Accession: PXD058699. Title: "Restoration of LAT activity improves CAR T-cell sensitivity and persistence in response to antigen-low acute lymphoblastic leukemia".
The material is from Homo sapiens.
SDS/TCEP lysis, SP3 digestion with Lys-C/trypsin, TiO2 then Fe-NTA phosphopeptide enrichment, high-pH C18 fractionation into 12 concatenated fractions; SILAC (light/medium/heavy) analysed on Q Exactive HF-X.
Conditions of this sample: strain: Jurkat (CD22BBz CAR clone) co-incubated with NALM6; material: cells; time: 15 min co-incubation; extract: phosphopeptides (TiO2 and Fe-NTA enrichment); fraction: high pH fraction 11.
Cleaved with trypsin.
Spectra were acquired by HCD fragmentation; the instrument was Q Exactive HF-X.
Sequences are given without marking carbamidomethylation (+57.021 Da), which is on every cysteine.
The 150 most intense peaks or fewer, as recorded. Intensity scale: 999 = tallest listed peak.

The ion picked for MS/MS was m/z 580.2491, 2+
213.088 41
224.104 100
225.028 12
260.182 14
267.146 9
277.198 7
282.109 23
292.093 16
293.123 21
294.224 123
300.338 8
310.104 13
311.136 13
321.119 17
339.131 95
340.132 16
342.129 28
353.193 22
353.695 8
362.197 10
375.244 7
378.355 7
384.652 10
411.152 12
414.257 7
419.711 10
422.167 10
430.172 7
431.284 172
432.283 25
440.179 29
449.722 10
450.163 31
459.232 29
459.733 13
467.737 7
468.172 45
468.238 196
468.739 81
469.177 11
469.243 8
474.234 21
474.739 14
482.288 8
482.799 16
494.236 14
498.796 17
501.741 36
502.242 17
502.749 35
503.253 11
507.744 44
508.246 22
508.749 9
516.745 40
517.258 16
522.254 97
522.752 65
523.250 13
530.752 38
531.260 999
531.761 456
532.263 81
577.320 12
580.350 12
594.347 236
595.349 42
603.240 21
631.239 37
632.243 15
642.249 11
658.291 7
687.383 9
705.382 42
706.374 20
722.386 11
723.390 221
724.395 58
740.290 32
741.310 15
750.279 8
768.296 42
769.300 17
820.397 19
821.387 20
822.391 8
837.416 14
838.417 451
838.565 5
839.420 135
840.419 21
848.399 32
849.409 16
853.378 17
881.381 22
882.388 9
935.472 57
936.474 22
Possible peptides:
  GS[Phospho]PDEYHLR[Label:13C(6)] | 0.99
PTMs: phosphorylation on S2 and a heavy SILAC label on R9
Explained intensity: 80%
Cleavages seen: 6 of 8
Protein: E3 ubiquitin-protein ligase RNF168 (RNF168, Q8IYW5)
Position in protein: 469-477
Organism: Homo sapiens
Precursor neutral mass: 1158.484 Da
Marked peaks: internal-PD (213.088), b3-H3PO4 (224.104), b2 (225.028), y2-NH3 (277.198), y2 (294.224), b4-H3PO4 (339.131), b4-H3PO4 isotope (340.132), internal-PDE (342.129), y5-H2O 2+ (353.193), y5-H2O 2+ isotope (353.695), y5 2+ (362.197), b7-H3PO4 2+ (384.652), y3-NH3 (414.257), y6 2+ (419.711), internal-EYH (430.172), y3 (431.284), y3 isotope (432.283), y7-H2O 2+ (459.232), y7-H2O 2+ isotope (459.733), b5-H3PO4 (468.172), y7 2+ (468.238), y7 2+ isotope (468.739), b5-H3PO4 isotope (469.177), y7 2+ 2nd isotope (469.243), precursor-H3PO4 2+ (531.260), precursor-H3PO4 2+ isotope (531.761), precursor-H3PO4 2+ 2nd isotope (532.263), y4-NH3 (577.320), y4 (594.347), y4 isotope (595.349), b6-H3PO4 (631.239), b6-H3PO4 isotope (632.243), internal-PDEYH (642.249), y5-H2O (705.382), y5 (723.390), y5 isotope (724.395), b7-H3PO4 (768.296), b7-H3PO4 isotope (769.300), y6-NH3 (821.387), y6-NH3 isotope (822.391), y6 (838.417), y6 isotope (839.420), y6 2nd isotope (840.419), b8-H3PO4 (881.381), b8-H3PO4 isotope (882.388), y7 (935.472), y7 isotope (936.474)